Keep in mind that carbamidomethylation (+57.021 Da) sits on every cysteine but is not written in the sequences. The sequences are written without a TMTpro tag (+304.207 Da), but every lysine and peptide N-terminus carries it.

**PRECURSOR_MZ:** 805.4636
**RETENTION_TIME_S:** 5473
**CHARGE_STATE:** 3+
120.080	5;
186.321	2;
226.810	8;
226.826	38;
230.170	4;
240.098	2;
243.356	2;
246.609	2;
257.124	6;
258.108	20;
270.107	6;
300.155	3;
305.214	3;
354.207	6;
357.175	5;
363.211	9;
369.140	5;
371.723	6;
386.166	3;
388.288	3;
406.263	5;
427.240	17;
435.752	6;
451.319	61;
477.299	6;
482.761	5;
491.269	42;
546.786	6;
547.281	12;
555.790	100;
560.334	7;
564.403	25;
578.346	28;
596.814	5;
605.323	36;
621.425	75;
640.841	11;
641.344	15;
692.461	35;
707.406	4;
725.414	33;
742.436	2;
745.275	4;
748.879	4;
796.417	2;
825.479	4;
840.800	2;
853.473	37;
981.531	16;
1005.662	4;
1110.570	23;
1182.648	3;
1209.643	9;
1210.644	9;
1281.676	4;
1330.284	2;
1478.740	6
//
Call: TATFQQEVAESILAGIK
P(correct): 99%
Modifications: only the fixed ones; Formula: C96[13C]14H182N22[15N]4O33; Precursor error: -1.0 ppm; Matched intensity: 54%; Bonds covered: 13 of 16; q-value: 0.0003; Order taken from the database: A9-E10, S11-L13
What each peak is: 451.319 [y1 +K]; 564.403 [y2 +I]; 621.425 [y3 +G]; 692.461 [y4 +A]; 1005.662 [y7 +SIL]; 406.263 [b1 +T]; 477.299 [b2 +A]; 578.346 [b3 +T]; 725.414 [b4 +F]; 853.473 [b5 +Q]; 981.531 [b6 +Q]; 1110.570 [b7 +E]; 1209.643 [b8 +V]; 560.334 [b3-H2O]; 707.406 [b4-H2O]; 1478.740 [b11-H2O]; 825.479 [a5]; 240.098 [internal QE-H2O]; 257.124 [internal QQ]; 258.108 [internal QE]; 300.155 [internal EVA]; 357.175 [internal QEV]; 386.166 [internal QQE]; 120.080 [imm(F)]; 305.214 [cleaved tag]; 1210.644 [b8 isotope]

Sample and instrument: Protein cleavage by trypsin. Instrument for these spectra: Orbitrap Fusion Lumos.